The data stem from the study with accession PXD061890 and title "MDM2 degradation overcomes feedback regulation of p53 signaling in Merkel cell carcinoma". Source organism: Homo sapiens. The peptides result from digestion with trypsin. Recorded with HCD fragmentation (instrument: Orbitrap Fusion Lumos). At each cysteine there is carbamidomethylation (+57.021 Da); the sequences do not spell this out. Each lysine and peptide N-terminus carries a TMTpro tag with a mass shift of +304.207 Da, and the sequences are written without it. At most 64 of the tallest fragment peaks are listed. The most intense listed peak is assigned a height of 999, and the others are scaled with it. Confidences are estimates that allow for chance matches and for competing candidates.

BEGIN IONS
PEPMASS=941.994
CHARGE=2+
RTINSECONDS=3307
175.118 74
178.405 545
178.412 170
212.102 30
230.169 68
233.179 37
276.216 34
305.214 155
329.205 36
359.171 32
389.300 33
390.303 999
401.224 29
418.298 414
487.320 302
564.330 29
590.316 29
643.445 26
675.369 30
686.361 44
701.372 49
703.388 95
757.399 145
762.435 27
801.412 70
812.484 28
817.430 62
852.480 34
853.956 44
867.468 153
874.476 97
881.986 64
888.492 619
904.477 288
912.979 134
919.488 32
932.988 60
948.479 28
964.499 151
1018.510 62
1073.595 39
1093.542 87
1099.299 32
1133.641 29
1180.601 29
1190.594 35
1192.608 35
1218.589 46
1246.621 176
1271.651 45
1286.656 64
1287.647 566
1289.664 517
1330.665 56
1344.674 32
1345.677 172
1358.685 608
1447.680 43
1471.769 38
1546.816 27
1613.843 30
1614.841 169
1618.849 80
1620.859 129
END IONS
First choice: ICP[Oxidation]VEFNPNFVAR
Chance of being right: 0.75
Other candidates: something else, probability 0.25
Precursor neutral mass: 1881.973 Da
Identified fragments:
175.118,y1+
305.214,cleaved tag
359.171,int FNP
390.303,a1+
418.298,b1+
686.361,y6-NH3+
703.388,y6+
817.430,y7+
919.488,b5+
932.988,p-H2O++
964.499,y8+
1093.542,y9+
1180.601,b7+
1192.608,y10+
1287.647,y11-H2O+
1447.680,y12-H2O+